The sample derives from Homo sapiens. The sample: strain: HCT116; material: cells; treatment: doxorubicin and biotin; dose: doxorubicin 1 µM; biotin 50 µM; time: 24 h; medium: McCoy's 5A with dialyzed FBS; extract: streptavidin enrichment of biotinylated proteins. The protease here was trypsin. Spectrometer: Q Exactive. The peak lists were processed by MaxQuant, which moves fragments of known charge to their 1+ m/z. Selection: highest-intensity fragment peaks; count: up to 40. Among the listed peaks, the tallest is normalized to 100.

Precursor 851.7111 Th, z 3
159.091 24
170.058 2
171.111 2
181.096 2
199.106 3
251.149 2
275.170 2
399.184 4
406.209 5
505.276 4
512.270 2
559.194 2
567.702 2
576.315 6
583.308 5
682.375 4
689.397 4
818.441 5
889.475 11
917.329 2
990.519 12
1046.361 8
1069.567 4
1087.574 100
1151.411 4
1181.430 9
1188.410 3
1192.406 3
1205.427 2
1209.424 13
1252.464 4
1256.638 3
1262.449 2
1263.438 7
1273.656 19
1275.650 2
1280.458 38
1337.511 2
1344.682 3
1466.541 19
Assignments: Imm-W at 159.091 | int. AV at 171.111 | int. PT-H2O at 181.096 | int. PT at 199.106 | b2 at 251.149 | y3 at 275.170 | int. PTAE at 399.184 | y4 at 406.209 | y5 at 505.276 | int. PTAEI at 512.270 | y6 at 576.315 | int. PTAEIA at 583.308 | y7 at 689.397 | y8 at 818.441 | y9 at 889.475 | y10 at 990.519 | b7 at 1046.361 | y11-H2O at 1069.567 | y11 at 1087.574 | a8 at 1181.430 | b8-NH3 at 1192.406 | b8 at 1209.424 | a9 at 1252.464 | y12-NH3 at 1256.638 | b9-H2O at 1262.449 | b9-NH3 at 1263.438 | y12 at 1273.656 | b9 at 1280.458 | y13 at 1344.682 | b10 at 1466.541
Call: HLC[+305.0682]GDTNYAWPTAEIAVMGAK [35%]; or something unlisted [65%]